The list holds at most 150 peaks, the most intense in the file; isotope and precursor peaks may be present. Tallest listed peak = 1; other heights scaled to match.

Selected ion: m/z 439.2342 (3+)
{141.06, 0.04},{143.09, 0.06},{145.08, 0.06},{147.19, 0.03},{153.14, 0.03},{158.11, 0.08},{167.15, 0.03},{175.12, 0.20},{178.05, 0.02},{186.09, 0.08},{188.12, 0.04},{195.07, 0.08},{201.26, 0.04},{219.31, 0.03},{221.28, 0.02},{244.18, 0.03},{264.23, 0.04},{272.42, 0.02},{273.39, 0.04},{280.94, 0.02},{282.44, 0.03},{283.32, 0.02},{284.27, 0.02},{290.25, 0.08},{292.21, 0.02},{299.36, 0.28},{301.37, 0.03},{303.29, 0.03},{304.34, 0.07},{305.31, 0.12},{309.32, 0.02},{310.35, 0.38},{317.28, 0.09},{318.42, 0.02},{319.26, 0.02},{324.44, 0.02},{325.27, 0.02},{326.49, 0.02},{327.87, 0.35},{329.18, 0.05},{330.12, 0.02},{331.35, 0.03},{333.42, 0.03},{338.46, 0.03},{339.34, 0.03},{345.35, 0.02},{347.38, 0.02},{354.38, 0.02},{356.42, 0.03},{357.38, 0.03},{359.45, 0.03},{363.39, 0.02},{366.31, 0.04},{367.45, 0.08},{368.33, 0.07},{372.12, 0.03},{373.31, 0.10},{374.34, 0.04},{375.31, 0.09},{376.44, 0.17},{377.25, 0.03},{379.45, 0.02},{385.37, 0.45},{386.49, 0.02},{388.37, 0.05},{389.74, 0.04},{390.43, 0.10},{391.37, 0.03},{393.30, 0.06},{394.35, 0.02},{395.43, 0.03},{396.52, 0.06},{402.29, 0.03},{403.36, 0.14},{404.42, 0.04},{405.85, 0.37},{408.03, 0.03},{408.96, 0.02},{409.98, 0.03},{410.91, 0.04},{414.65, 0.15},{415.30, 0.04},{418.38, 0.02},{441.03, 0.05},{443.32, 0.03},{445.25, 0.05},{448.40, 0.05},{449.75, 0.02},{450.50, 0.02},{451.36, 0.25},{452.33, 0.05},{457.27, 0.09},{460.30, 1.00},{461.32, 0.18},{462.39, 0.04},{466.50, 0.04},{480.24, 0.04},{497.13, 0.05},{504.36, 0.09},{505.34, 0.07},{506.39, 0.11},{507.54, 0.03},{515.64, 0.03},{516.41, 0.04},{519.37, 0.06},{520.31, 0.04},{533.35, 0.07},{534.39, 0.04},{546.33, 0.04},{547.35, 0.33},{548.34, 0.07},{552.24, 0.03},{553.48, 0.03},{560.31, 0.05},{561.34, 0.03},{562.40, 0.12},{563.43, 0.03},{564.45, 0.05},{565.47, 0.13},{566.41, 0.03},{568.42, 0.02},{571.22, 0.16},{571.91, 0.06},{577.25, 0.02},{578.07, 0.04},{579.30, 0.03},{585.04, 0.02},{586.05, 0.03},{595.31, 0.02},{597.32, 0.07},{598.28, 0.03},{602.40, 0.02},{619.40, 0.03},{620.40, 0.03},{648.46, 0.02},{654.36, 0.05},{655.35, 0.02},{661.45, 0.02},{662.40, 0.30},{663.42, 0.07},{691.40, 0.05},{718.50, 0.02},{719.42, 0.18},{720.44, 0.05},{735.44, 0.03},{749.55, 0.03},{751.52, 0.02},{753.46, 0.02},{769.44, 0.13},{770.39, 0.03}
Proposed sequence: [+304.2054]-LEN[+0.9840]GHGLDR
Reliability: 0.99
Other candidates: none in contention
Chemical formula: C48[13C]7H90N17[15N]O19 | Monoisotopic mass: 1314.6835 Da | Precursor error: -2.1 ppm | Protein: Protein piccolo (Pclo, Q9JKS6) | Protein positions: 4399-4407
Matched peaks: 175.12 (y1); 290.25 (y2); 299.36 (y5^2+); 327.87 (y6^2+); 376.44 (y7-H2O^2+); 385.37 (y7^2+); 403.36 (y3); 404.42 (y3 iso1); 457.27 (b6^2+); 460.30 (y4); 461.32 (y4 iso1); 547.35 (b2); 548.34 (b2 iso1); 562.40 (b8-H2O^2+); 571.22 (b8^2+); 597.32 (y5); 598.28 (y5 iso1); 654.36 (y6); 655.35 (y6 iso1); 662.40 (b3); 663.42 (b3 iso1); 719.42 (b4); 720.44 (b4 iso1); 769.44 (y7); 770.39 (y7 iso1)

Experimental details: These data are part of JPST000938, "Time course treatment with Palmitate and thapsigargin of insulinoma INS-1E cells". Derived from Rattus rattus. Conditions of this sample: material: INS-1E insulinoma cells; strain: INS-1E. Cleaved with trypsin. The measurements used LTQ Orbitrap Velos as the mass spectrometer and CID for fragmentation. Expect fragment mass errors of up to 0.5 m/z.